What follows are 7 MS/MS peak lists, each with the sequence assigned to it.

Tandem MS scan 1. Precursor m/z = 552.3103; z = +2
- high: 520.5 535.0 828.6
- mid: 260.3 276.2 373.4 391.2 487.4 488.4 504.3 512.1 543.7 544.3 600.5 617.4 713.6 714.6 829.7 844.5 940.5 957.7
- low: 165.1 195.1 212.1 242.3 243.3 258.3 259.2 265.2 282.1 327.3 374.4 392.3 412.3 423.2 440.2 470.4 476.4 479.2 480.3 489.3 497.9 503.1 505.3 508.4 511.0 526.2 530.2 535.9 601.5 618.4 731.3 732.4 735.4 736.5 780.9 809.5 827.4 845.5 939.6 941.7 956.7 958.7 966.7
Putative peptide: M(+15.99)QDLLNILK (confidence 0.99)
Identified fragments: 242.3 y2-H2O+ | 258.3 b2-H2O+ | 259.2 b2-NH3+ | 260.3 y2+ | 276.2 b2+ | 373.4 y3+ | 391.2 b3+ | 392.3 b3+ isotope | 487.4 y4+ | 488.4 y4+ isotope | 504.3 b4+ | 505.3 b4+ isotope | 543.7 p-H2O++ | 600.5 y5+ | 601.5 y5+ isotope | 617.4 b5+ | 618.4 b5+ isotope | 713.6 y6+ | 714.6 y6+ isotope | 731.3 b6+ | 732.4 b6+ isotope | 827.4 b7-NH3+ | 828.6 y7+ | 829.7 y7+ isotope | 844.5 b7+ | 845.5 b7+ isotope | 940.5 b8-NH3+ | 941.7 b8-NH3+ isotope | 956.7 y8+ | 957.7 b8+ | 958.7 b8+ isotope

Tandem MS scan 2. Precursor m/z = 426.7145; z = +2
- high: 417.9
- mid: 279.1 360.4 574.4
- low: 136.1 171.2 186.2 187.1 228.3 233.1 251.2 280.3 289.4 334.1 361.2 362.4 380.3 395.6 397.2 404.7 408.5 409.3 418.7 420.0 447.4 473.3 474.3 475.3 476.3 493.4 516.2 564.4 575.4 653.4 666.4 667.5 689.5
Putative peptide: YDTLANR (confidence 0.99)
Identified fragments: 251.2 a2+ | 279.1 b2+ | 289.4 y2+ | 360.4 y3+ | 361.2 y3+ isotope | 380.3 b3+ | 417.9 p-H2O++ | 473.3 y4+ | 474.3 y4+ isotope | 475.3 b4-H2O+ | 493.4 b4+ | 574.4 y5+ | 575.4 y5+ isotope | 689.5 y6+

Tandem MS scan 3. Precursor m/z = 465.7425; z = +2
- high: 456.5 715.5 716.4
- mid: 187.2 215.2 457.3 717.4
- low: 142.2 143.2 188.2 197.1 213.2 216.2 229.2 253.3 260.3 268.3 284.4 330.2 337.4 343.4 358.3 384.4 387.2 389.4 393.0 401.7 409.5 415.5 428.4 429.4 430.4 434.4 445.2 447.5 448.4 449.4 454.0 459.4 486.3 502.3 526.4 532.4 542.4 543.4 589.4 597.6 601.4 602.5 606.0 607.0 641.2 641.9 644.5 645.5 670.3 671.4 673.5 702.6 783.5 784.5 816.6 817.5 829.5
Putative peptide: TLDDPEIK (confidence 0.99)
Identified fragments: 187.2 a2+ | 215.2 b2+ | 260.3 y2+ | 330.2 b3+ | 389.4 y3+ | 445.2 b4+ | 456.5 p-H2O++ | 486.3 y4+ | 542.4 b5+ | 601.4 y5+ | 602.5 y5+ isotope | 671.4 b6+ | 716.4 y6+ | 717.4 y6+ isotope | 784.5 b7+

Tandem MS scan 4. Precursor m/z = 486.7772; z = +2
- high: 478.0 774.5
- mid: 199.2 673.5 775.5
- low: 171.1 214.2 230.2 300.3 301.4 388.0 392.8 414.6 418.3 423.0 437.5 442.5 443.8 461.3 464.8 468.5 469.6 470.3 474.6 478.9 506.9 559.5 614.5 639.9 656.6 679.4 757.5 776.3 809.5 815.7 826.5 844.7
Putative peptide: VVTNNQGLK (confidence 0.99)
Identified fragments: 171.1 a2+ | 199.2 b2+ | 388.0 y7++ | 437.5 y8++ | 478.0 p-H2O++ | 559.5 y5+ | 673.5 y6+ | 774.5 y7+ | 775.5 y7+ isotope | 809.5 b8-NH3+ | 826.5 b8+

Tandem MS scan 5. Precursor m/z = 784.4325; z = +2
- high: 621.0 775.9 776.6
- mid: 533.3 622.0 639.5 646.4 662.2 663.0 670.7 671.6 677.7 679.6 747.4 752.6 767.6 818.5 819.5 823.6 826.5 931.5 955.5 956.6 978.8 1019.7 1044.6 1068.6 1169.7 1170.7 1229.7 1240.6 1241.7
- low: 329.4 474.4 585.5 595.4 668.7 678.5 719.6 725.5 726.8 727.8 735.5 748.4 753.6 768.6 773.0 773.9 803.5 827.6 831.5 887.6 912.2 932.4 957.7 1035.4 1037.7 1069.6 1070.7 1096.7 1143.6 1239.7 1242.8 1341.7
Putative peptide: DVLATLETSYVTKK (confidence 0.99)
Identified fragments: 595.4 b6-H2O+ | 621.0 y11++ | 677.7 y12++ | 725.5 y6+ | 775.9 p-H2O++ | 826.5 y7+ | 955.5 y8+ | 956.6 y8+ isotope | 1068.6 y9+ | 1069.6 y9+ isotope | 1169.7 y10+ | 1170.7 y10+ isotope | 1240.6 y11+ | 1241.7 y11+ isotope

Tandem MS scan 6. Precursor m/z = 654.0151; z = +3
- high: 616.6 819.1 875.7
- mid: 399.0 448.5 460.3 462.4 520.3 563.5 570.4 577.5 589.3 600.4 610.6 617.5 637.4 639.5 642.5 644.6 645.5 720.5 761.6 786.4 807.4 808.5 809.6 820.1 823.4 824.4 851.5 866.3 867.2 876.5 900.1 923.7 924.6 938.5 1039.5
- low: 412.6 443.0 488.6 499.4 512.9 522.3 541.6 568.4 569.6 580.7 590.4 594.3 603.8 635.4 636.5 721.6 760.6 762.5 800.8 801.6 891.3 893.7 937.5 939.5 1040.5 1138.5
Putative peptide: LPIDSIDKDGVSMEVITK (confidence 0.99)
Identified fragments: 460.3 y4+ | 499.4 b9++ | 568.4 b11-H2O++ | 577.5 b11++ | 589.3 y5+ | 590.4 y5+ isotope | 603.8 y11++ | 616.6 y17+++ | 639.5 b6+ | 720.5 y6+ | 721.6 y6+ isotope | 761.6 y14++ | 807.4 y7+ | 808.5 y7+ isotope | 819.1 y15++ | 875.7 y16++

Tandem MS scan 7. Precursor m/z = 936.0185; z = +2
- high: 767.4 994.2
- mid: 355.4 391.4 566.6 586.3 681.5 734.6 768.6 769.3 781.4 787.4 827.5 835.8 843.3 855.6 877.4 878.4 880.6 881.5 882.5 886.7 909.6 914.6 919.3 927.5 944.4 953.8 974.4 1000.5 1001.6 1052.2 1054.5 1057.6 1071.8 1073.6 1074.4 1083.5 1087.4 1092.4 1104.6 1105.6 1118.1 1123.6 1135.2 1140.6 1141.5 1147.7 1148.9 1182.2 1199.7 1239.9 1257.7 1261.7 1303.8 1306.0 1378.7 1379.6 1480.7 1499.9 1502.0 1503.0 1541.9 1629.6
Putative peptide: QIQQILFSAEGLGLEPK (confidence 0.90)
Identified fragments: 1000.5 y10+ | 1140.6 b10-H2O+ | 1147.7 y11+ | 1480.7 b14-H2O+ | 1502.0 y14+ | 1629.6 y15+

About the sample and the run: Species in the dataset: Bathymodiolus thermophilus and Bathymodiolus azoricus. Recorded for this sample: material: gill tissue. The protease here was trypsin. Expect fragment mass errors of up to 0.5 m/z.